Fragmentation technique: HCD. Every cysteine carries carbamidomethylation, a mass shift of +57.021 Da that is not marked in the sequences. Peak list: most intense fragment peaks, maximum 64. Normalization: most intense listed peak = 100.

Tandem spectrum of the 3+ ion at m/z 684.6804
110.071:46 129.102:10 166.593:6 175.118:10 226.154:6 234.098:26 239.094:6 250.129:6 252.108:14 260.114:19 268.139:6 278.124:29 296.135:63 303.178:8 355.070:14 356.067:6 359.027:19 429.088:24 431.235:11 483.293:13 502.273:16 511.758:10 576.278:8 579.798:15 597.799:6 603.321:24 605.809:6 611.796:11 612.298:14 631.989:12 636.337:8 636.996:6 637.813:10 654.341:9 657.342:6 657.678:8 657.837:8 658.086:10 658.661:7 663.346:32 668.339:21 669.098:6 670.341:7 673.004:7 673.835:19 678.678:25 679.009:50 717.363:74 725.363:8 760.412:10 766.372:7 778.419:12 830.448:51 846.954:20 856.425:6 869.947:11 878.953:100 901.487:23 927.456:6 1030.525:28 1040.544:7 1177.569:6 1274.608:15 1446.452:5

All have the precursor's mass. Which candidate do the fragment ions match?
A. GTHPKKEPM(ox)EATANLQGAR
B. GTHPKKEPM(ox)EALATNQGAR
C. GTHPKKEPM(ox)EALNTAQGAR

C, GTHPKKEPM(ox)EALNTAQGAR. Matched fragment ions of the b and y series: 16 for A, 18 for B and 21 for C.

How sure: 0.99
Annotated peaks: 110.071 imm H | 175.118 y_1 | 226.154 int(PK) | 268.139 a_3 | 278.124 b_3-H2O | 296.135 b_3 | 303.178 y_3 | 431.235 y_4 | 483.293 int(PKKE) | 502.273 y_5 | 511.758 b_9++ | 576.278 b_10++ | 603.321 y_6 | 605.809 y_12-CH4SO++ | 611.796 b_11++ | 612.298 b_11++ isotope | 631.989 y_17+++ | 637.813 y_12++ | 663.346 precursor-CH4SO+++ | 668.339 b_12++ | 678.678 precursor-H2O+++ | 679.009 precursor-NH3+++ | 717.363 y_7 | 725.363 b_13++ | 760.412 b_7-H2O | 766.372 y_14++ | 778.419 b_7 | 830.448 y_8 | 846.954 y_16-CH4SO++ | 869.947 y_16-H2O++ | 878.953 y_16++ | 901.487 y_9 | 1030.525 y_10 | 1177.569 y_11 | 1274.608 y_12